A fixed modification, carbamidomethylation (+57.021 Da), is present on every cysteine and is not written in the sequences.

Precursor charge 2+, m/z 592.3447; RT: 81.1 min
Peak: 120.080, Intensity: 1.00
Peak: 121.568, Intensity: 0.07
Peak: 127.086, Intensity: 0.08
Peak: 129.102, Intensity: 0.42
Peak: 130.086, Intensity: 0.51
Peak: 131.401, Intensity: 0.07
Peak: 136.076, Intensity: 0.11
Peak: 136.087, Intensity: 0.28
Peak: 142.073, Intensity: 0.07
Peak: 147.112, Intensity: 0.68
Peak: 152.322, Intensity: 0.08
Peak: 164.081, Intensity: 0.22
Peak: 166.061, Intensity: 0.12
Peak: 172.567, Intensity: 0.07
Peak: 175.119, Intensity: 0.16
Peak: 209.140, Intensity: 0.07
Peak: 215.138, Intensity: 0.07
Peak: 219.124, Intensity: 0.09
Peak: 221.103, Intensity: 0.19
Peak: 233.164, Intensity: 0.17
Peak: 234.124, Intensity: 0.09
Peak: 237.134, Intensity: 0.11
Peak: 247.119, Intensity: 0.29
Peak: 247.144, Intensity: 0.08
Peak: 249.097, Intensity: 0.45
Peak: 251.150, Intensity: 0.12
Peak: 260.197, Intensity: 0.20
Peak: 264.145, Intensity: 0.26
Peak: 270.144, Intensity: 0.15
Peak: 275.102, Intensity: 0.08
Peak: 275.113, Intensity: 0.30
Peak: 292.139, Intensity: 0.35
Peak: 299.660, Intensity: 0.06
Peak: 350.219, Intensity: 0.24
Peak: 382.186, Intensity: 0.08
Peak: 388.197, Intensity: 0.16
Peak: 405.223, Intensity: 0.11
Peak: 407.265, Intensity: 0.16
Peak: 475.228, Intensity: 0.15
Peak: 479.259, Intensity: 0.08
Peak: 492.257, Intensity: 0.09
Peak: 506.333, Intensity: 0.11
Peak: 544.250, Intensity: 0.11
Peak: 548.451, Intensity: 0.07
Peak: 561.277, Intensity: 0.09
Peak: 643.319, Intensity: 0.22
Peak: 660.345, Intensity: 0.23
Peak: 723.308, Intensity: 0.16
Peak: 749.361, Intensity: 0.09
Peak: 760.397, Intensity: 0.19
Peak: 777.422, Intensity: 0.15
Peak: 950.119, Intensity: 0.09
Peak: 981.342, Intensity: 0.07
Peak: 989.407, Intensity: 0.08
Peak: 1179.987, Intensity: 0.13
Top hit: [Delta:H(2)C(2)]-QHLSSVVFIK [85%]
Precursor mass error: -1.1 ppm
Intensity explained: 55%
Bonds covered: 7 of 9
Measured neutral mass: 1182.675 Da
Fragment assignments:
immonium F 120.080
y_1 147.112
y_1-NH3 130.086
y_1-H2O 129.102
b_2 292.139
b_2-NH3 275.113
a_2 264.145
b_6-H2O 660.345
y_2 260.197
b_7-NH3 760.397
y_3 407.265
b_3-NH3 388.197
b_7 777.422
b_4-NH3 475.228
internal-HL 251.150
y_4 506.333
b_3 405.223
b_5-H2O 561.277
b_4 492.257
internal-VF 247.144
a_1 127.086

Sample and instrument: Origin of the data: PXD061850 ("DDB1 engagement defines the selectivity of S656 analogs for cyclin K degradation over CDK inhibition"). Sample species: Homo sapiens. Experimental condition: strain: OCI-AML5; material: cells. Proteins were cut into peptides with trypsin. Peptides were fragmented with HCD and the spectra were recorded on Q Exactive HF.